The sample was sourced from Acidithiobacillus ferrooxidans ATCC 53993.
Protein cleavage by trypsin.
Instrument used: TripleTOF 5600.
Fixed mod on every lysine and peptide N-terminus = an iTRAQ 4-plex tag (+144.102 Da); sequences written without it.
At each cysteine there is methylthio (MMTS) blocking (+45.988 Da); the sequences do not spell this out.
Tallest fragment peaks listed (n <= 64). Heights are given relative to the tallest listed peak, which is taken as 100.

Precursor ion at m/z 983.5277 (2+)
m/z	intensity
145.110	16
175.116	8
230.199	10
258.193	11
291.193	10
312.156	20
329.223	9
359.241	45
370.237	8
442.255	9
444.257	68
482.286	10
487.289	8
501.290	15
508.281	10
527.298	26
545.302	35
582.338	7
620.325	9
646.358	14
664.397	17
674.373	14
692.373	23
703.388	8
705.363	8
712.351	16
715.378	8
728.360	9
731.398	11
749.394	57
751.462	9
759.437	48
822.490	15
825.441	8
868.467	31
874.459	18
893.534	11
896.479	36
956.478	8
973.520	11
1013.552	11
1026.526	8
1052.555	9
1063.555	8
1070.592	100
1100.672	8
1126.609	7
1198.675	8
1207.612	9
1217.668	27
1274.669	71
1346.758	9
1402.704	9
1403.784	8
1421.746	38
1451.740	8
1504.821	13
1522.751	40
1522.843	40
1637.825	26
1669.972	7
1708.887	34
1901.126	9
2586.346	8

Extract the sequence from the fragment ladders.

The precursor is at m/z 983.5277, its charge is 2+, and its neutral mass is 1965.041 Da.

y series, read from the C-terminus, starting from water plus a proton (19.018):
y1 175.116: +156.098 = R
y3 359.241: +184.125 = perhaps A + L/I (order unknown)
y? 646.358: +287.117 = perhaps T + W (order unknown)
y? 759.437: +113.079 = L/I
y? 874.459: +115.022 = D
y? 973.520: +99.061 = V
y? 1070.592: +97.072 = P
y? 1217.668: +147.076 = F
y? 1637.825: +420.157 = residues left unassigned
From the final y ion to the full peptide (MH+): 328.22 = perhaps A + L/I, after taking off the terminal +144.10 (order unknown)

b series from the N-terminal end, starting value H+ (1.007):
b1 258.193: +257.186 = L/I with the terminal +144.10
b? 444.257: +186.064 = perhaps W, or A + D, or E + G (order unknown)
b? 545.302: +101.045 = T
b? 692.373: +147.071 = F
b? 749.394: +57.021 = G
b? 896.479: +147.085 = F
b? 1207.612: +311.133 = residues left unassigned
b? 1421.746: +214.134 = perhaps L/I + T (order unknown)

Between the cleavages of b 258.193 and y 1637.825, by the precursor mass: 71.04 = A
Between the cleavages of b 444.257 and y 1637.825, by the precursor mass: 115.03 = D
Between the cleavages of b 1421.746 and y 646.358, by the precursor mass: 101.05 = T
Between the cleavages of b 1421.746 and y 359.241, by the precursor mass: 186.07 = perhaps W, or A + D, or E + G (order unknown)

The steps fix LADTFGFPVDLT[186.07 Da][184.125 Da]R, where a mass stands for residues that they leave open. L = Leu or Ile.

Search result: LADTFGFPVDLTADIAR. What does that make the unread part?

Gap 186.07 -> AD (186.064)
Gap 184.125 -> IA (184.121)
Whole peptide: calculated 1965.033 Da, measured 1965.041.

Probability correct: 0.99
Peaks accounted for:
175.116  y(1)
359.241  y(3)
646.358  y(6)
759.437  y(7)
874.459  y(8)
973.520  y(9)
1070.592  y(10)
1217.668  y(11)
1274.669  y(12)
1637.825  y(15)
1708.887  y(16)
258.193  b(1)
444.257  b(3)
545.302  b(4)
692.373  b(5)
749.394  b(6)
896.479  b(7)
1207.612  b(10)
1421.746  b(12)
1052.555  y(10)-H2O
527.298  b(4)-H2O
674.373  b(5)-H2O
731.398  b(6)-H2O
230.199  a(1)
868.467  a(7)
312.156  int PVD
145.110  whole tag